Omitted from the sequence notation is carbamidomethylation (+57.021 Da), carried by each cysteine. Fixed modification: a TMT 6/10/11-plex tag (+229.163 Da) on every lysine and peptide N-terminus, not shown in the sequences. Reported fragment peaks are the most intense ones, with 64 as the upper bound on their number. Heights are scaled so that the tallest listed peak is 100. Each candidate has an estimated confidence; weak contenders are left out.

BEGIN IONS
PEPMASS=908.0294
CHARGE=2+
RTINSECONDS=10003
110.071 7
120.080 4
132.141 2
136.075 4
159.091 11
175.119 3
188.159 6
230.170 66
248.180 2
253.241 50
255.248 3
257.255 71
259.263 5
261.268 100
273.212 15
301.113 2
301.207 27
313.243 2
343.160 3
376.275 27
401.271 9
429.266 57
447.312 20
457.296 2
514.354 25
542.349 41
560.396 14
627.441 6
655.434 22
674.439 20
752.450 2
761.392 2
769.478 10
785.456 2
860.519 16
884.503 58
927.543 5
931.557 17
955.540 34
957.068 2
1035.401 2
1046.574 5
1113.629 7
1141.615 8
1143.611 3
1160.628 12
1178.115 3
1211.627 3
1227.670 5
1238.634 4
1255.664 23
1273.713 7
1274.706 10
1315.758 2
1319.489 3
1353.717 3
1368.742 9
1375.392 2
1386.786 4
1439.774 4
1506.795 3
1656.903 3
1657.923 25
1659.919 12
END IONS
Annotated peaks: cleaved tag at 230.170, b6 at 884.503, b2 at 429.266, b3 at 542.349, b7 at 955.540, b1 at 301.207, y1 at 376.275, a3 at 514.354, b9 at 1255.664, b4 at 655.434, y2 at 447.312, y4 at 674.439, y6 at 931.557, y5 at 860.519, a1 at 273.212, y3 at 560.396, y8 at 1160.628, immonium W at 159.091, b5 at 769.478, y9 isotope at 1274.706, a2 at 401.271, b10 at 1368.742, b8 at 1141.615, y9 at 1273.713, a8 at 1113.629, a4 at 627.441, a7 at 927.543, a9 at 1227.670, y7 at 1046.574, b9-NH3 at 1238.634, y10 at 1386.786, b11 at 1439.774, int IND at 343.160, int NDA at 301.113, b5-NH3 at 752.450
ID: AQIINDAWNLAK (firm)
PTMs: only the fixed ones | Elemental formula: C77[13C]8H137N19[15N]2O22 | Calculated mass: 1814.0456 Da | Cleavages seen: 11 of 11 | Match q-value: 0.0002 | Neutral mass: 1814.044 Da | Residues whose order the peaks leave open: none

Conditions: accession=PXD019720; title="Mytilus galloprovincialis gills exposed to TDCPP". The biological source of the sample is Mytilus galloprovincialis. Conditions of this sample: run type: fraction series; material: gills; mixed conditions: control, solvent control (acetone) and TDCPP 10 µg/L at 7 and 28 days; extract: high pH reversed-phase peptide fraction; fraction: fraction 7. Digest: trypsin. What were the spectra measured on? LTQ Orbitrap Elite.